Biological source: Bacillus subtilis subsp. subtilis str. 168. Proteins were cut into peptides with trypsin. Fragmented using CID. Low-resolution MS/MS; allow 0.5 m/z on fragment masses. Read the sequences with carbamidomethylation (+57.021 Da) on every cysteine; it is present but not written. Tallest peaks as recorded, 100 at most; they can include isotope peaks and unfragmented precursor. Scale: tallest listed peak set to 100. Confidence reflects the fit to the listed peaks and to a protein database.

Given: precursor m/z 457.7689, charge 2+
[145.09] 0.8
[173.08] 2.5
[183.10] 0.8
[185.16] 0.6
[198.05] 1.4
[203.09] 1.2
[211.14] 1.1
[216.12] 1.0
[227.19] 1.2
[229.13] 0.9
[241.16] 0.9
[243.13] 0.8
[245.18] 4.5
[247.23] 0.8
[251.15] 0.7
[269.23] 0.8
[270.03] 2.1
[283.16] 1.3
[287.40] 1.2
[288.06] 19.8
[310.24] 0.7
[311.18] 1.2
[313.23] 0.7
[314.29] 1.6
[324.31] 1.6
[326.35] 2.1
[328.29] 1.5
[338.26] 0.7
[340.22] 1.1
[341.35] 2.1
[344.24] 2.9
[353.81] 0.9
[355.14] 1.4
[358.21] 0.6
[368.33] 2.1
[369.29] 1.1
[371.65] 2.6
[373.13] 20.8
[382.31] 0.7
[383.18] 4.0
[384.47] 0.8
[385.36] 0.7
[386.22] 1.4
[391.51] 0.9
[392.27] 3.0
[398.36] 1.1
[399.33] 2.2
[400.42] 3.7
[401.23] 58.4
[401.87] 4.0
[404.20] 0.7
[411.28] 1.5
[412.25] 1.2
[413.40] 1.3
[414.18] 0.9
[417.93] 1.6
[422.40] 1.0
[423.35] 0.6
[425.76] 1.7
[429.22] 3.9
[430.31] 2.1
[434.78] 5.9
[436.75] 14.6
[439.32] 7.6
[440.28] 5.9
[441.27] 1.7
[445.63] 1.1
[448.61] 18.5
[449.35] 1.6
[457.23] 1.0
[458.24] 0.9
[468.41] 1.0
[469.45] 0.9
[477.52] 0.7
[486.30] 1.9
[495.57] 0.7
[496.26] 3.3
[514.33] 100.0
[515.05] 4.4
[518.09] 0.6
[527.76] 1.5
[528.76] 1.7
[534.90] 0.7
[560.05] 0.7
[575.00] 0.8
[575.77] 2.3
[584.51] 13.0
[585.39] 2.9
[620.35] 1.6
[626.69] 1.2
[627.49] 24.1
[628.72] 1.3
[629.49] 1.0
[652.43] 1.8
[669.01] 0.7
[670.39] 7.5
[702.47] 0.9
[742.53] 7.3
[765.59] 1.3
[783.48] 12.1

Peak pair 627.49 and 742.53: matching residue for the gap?
Observed difference: 115.04. Matching residue: aspartate (D). Residue mass: 115.03.

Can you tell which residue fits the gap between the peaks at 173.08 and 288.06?
Observed difference: 114.98. Matching residue: aspartate (D). Residue mass: 115.03.

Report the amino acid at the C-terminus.
L/I, leucine or isoleucine.

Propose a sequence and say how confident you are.
DGDIIRLL
Est. probability: 99%
Alternatives: none found

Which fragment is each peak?
y2 245.18 | y5 627.49 | y6 742.53 | y7 2+ 400.42 | b2 173.08 | b3 288.06 | b6 670.39 | b7 783.48 | b3-H2O 270.03 | b4-H2O 383.18 | b5-H2O 496.26 | a4 373.13 | b4 or y3 401.23 | y4 or b5 514.33 | prec-H2O 2+ 448.61

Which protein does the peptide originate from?
GTPase Obg (obg, P20964), residues 413 to 420.

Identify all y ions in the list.
y2, y5, y6 and y7.

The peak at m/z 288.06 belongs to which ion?
The peak at m/z 288.06 is assigned to b3, which represents the first 3 residues (DGD), charge 1+.